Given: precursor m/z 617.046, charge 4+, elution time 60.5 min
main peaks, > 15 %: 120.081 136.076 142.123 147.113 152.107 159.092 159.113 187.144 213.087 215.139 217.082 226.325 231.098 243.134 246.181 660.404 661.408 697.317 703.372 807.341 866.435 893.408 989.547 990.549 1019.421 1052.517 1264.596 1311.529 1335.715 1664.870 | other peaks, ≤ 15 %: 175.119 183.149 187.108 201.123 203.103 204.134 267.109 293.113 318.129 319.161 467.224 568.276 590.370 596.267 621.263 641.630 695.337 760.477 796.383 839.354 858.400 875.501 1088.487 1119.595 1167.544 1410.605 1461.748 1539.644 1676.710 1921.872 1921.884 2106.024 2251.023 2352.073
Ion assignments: {"imm. Y": 136.076, "y1": 147.113, "imm. W": 159.092, "a2": 187.144, "b2": 215.139, "y2": 246.181, "int(TES)": 318.129, "int(ESLH)": 467.224, "y11++": 697.317, "y6": 703.372, "y7": 866.435, "y8": 1052.517, "y9": 1167.544, "y10": 1264.596, "y15": 1921.872, "y18": 2251.023, "y19": 2352.073}
Peptide call: LTESLHEVYEPDWYGREDVK - firm
Formula: C111H161N27O37
Monoisotopic mass: 2464.1547 Da
Share of listed intensity explained: 42%
Source protein: Amphiphysin (Amph, O08838)
Residues: 77-96
Residues the ladder does not order: E3-L5, H6-Y9, G15-D18

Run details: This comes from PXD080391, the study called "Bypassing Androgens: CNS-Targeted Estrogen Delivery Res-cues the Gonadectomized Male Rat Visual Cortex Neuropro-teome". The sample derives from Rattus norvegicus. Recorded for this sample: strain: Brown Norway; material: visual cortex; treatment: orchiectomy. Proteolytic enzyme: trypsin. Acquired on Orbitrap Exploris 480.